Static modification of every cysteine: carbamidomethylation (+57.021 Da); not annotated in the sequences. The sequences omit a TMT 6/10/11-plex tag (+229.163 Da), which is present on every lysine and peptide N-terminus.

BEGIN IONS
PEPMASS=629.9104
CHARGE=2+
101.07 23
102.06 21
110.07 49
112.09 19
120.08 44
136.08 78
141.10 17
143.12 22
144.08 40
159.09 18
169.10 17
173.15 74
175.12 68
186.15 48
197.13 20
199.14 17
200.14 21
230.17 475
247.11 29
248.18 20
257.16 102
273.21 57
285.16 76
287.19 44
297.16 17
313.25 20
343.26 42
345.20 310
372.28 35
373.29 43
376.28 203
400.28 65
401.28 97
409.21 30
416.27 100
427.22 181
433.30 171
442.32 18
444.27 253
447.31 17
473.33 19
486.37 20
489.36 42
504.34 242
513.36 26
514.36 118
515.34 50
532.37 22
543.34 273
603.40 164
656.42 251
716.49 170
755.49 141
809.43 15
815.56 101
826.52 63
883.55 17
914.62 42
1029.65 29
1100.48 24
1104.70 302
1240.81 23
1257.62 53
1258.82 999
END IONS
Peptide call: DVVLVAGK
Conf.: firm
Theoretical neutral mass: 1257.8062 Da | Mass error: +0.0 ppm | Protein: UDP-N-acetylmuramoyl-L-alanyl-D-glutamate--2,6-diaminopimelate ligase (murE, Q0K6L9) | Location: 481-488 | Organism: Cupriavidus necator | Residues the ladder does not order: none
Explained peaks: 199.14 = internal VV, 230.17 = whole tag, 345.20 = b1, 376.28 = y1, 416.27 = a2, 433.30 = y2, 444.27 = b2, 504.34 = y3, 515.34 = a3, 543.34 = b3, 603.40 = y4, 656.42 = b4, 716.49 = y5, 755.49 = b5, 815.56 = y6, 826.52 = b6, 883.55 = b7, 914.62 = y7, 1258.82 = precursor

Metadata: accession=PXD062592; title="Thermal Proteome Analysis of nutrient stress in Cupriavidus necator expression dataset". This sample is of Cupriavidus necator H16 origin. The study examines how Cupriavidus necator H16 responds to nitrogen limitation, which induces PHA bioplastic production. Cells were grown 48 h in minimal gluconate medium with full or limited ammonium. They were compared by expression proteomics and by TMT-labelled thermal proteome profiling of intact cells across a heat gradient. Proteins were digested with trypsin. Instrument for these spectra: Q Exactive. Fragment peaks have been charge-reduced to 1+ wherever their charge could be determined.